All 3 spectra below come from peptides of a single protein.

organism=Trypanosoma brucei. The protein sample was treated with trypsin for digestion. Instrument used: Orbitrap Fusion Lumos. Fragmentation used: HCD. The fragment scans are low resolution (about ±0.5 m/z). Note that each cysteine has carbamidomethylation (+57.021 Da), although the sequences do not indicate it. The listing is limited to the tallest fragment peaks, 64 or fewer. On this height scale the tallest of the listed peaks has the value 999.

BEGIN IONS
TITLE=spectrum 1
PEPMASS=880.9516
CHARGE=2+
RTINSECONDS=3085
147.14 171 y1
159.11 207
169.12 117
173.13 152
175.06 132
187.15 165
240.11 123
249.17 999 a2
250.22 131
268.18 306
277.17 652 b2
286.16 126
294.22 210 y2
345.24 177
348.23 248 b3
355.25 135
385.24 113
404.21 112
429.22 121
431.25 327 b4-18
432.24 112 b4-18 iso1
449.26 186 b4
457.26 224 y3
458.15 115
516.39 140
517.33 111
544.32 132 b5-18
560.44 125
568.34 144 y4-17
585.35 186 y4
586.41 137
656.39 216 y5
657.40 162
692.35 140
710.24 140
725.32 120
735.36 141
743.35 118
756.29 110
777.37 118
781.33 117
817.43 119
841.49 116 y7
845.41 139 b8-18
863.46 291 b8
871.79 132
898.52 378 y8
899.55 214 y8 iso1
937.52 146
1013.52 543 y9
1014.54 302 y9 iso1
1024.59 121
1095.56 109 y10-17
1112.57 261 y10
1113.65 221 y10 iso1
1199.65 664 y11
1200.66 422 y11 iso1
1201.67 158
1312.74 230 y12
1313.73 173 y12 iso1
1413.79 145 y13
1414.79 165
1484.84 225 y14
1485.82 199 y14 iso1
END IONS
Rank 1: YIATLSVDGGQAQYFK
Confidence: confident, 99%

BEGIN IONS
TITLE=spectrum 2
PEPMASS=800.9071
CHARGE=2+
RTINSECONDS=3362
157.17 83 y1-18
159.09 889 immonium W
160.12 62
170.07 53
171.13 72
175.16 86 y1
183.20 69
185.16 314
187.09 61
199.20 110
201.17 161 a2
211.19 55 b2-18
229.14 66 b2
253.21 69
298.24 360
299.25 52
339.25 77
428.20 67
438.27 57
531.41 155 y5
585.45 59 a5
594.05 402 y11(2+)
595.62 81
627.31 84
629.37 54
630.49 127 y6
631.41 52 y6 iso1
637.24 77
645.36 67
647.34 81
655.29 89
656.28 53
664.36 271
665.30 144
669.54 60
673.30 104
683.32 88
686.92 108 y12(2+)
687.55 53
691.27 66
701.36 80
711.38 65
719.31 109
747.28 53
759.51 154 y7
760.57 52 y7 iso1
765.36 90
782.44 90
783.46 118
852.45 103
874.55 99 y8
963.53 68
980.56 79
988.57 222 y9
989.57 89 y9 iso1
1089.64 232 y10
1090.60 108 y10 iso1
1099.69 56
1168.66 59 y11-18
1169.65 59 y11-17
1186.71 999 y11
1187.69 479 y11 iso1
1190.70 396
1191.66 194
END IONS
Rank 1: DIWPTNDEVSAVVR
Confidence: confident, 99%

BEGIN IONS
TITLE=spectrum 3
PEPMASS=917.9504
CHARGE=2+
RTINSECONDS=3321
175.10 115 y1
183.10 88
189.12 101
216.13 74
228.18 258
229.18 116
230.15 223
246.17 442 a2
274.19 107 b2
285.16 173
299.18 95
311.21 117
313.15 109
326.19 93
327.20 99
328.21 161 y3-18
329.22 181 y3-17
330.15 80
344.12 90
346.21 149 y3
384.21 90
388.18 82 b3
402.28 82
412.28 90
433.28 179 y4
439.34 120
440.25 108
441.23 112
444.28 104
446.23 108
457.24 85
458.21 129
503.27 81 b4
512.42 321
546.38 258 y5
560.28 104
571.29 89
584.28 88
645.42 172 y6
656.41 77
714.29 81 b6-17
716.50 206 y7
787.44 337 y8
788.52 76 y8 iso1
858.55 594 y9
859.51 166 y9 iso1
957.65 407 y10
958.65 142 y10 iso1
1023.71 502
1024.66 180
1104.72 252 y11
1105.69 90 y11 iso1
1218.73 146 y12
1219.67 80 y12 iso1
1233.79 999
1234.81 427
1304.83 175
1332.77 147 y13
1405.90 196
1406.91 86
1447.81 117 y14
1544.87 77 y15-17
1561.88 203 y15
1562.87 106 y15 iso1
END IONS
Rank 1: CINDNNFVAAAVLSGNR
Confidence: confident, 99%

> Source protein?
Aconitate hydratase (Tb10.61.2880, Q388J9).

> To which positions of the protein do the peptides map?
YIATLSVDGGQAQYFK (21-36), CINDNNFVAAAVLSGNR (529-545), DIWPTNDEVSAVVR (592-605).

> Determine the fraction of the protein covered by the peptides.
covered=47; length=897 residues; coverage=5%